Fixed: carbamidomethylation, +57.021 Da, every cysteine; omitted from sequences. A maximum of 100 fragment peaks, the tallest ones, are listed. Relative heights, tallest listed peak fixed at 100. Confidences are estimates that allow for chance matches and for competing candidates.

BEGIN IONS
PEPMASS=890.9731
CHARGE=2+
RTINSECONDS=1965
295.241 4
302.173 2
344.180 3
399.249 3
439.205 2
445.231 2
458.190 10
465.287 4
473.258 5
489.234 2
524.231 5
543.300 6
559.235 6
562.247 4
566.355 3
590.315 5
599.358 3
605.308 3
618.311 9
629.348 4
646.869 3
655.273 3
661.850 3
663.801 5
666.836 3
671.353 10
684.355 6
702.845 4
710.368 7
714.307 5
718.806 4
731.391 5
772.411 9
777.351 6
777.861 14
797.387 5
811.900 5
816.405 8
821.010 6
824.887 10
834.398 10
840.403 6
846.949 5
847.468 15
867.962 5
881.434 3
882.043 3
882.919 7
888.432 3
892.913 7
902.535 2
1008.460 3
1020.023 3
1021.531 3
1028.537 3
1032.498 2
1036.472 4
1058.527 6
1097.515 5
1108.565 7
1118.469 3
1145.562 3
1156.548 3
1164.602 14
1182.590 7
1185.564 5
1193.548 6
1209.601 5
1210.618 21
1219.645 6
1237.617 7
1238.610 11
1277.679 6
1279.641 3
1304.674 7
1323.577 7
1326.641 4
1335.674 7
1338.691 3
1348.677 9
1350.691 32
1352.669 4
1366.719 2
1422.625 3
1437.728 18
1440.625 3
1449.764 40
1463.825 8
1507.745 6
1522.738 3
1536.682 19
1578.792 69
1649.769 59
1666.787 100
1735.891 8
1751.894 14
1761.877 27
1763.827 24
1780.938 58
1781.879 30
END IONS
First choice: MVIAGAGAVDHSQLVELA [0.40]
Neutral mass: 1779.932 Da
Ion assignments: b6 at 543.300; b14-H2O²⁺ at 666.836; b8 at 671.353; y15-H2O²⁺ at 710.368; y11-NH3 at 1164.602; b13 at 1237.617; y14-H2O at 1348.677; b14 at 1350.691; y14 at 1366.719; y15 at 1437.728; b15 at 1449.764; b16 at 1578.792; prec at 1780.938

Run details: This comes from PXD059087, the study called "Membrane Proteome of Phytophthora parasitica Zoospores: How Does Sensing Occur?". The sample derives from Phytophthora nicotianae. Experimental condition: material: zoospore flagella membrane fraction; time: zoospore stage; medium: V8 liquid medium, then 2% water agar for 7 days, zoospores released in water; extract: membrane-enriched (Mem-PER), SDS-PAGE gel band in-gel tryptic digest. Protein digestion was performed with trypsin. Spectrometer: timsTOF Pro.